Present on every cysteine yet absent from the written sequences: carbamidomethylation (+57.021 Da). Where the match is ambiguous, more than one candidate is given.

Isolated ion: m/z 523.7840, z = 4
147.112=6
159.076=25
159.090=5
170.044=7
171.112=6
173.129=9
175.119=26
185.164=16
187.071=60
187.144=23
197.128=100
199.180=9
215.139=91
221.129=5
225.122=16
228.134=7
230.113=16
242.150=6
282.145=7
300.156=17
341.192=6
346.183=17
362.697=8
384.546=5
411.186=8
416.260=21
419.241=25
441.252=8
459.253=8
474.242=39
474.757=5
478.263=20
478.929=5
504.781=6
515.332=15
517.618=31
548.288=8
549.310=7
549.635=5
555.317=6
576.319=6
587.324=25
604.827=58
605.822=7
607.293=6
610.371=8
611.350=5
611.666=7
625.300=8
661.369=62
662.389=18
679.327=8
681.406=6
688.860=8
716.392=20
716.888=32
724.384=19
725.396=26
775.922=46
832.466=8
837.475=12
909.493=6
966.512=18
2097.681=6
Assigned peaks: 175.119: y1+ +R | 346.183: y3+ +GN | 474.242: y4+ +Q | 587.324: y5+ +I | 724.384: y6+ +H | 362.697: y6++ | 837.475: y7+ +L | 419.241: y7++ | 966.512: y8+ +E | 604.827: y9++ +K[GG] | 661.369: y10++ +L | 441.252: y10+++ | 725.396: y11++ +Q | 775.922: y12++ +T | 517.618: y12+++ | 832.466: y13++ +L | 555.317: y13+++ | 300.156: b3+ +EIG | 474.757: y8-H2O++ | 716.392: y11-H2O++ | 716.888: y11-NH3++ | 225.122: b2-H2O+ | 282.145: b3-H2O+ | 411.186: b4-H2O+ | 215.139: a2+ | 159.076: GE-CO internal | 171.112: IG internal | 187.071: GE internal | 230.113: TQ internal | 242.150: QL internal
Plausible peptides:
1. EIGELTQLK[GG]ELHIQGNR (99%)
Formula: C89H150N28O30
Monoisotopic mass: 2091.1073 Da
Precursor error: -0.2 ppm
Intensity explained: 65%
Precursor neutral mass: 2091.107 Da

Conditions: Material from Mus musculus was analysed. Experimental condition: material: macrophages; treatment: interleukin-4; extract: K-ε-GG ubiquitin remnant peptide enrichment. Enzyme used for proteolysis: trypsin. The peptide ions were fragmented by HCD; the mass spectrometer was Q Exactive.